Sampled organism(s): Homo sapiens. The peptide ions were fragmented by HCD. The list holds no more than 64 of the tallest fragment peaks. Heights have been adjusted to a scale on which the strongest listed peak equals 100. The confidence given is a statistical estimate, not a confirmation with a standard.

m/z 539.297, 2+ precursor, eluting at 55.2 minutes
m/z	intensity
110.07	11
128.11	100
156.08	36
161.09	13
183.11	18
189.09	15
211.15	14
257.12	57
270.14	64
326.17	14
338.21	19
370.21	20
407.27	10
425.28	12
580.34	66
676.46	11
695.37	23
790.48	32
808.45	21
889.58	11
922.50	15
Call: (ac)-LNLDPLITH 90%
Modifications: acetylation on the N-terminus | Elemental formula: C49H80N12O15 | Monoisotopic mass: 1076.5866 Da | Share of listed intensity explained: 73% | Bond coverage: 7 of 8 | Protein: Alcohol dehydrogenase 6 (ADH6, P28332) | Residues: 341-349 | Species: Homo sapiens | Neutral mass: 1076.579 Da | Residues whose order the peaks leave open: P5-L6
Peak identities: 110.07 (immonium H); 128.11 (a1); 156.08 (y1); 211.15 (internal PL); 257.12 (y2); 270.14 (b2); 370.21 (y3); 580.34 (y5); 695.37 (y6); 808.45 (y7); 922.50 (y8)